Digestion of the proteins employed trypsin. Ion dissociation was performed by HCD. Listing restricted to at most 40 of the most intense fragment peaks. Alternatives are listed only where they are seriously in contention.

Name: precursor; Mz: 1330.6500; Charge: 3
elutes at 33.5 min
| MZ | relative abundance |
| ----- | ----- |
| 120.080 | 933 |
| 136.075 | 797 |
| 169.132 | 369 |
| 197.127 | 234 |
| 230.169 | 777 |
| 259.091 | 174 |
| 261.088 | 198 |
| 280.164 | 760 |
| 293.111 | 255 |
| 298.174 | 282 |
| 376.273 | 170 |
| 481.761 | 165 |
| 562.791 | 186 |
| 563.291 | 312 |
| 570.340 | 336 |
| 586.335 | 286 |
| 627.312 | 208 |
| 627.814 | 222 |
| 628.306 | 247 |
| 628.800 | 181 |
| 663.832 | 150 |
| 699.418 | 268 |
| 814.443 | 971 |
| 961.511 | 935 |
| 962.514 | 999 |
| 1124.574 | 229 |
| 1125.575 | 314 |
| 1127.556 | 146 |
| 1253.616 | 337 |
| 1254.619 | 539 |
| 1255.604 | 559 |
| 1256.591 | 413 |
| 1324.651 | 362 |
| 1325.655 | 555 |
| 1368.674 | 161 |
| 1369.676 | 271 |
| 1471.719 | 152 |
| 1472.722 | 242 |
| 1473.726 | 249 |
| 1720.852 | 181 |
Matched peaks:
- b6 isotope, 962.514
- b5, 814.443
- b6, 961.511
- immonium F, 120.080
- immonium Y, 136.075
- intact tag, 230.169
- internal-PVT-H2O, 280.164
- b9 isotope, 1325.655
- b9, 1324.651
- b8, 1253.616
- internal-PDK[+229.1629], 570.340
- b7 isotope, 1125.575
- b3, 586.335
- internal-PVT, 298.174
- b4, 699.418
- b10 2nd isotope, 1473.726
- b10 isotope, 1472.722
- b7, 1124.574
- b10, 1471.719
Leading candidate: [+229.1629]-LNEIDFYEAFMEEPVTIPDK[+229.1629]PNSEEEIVSF - 90%
Monoisotopic mass: 3988.9586 Da
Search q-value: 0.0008
Measured neutral mass: 3988.928 Da
Residues the ladder does not order: L1-E3, M11-F30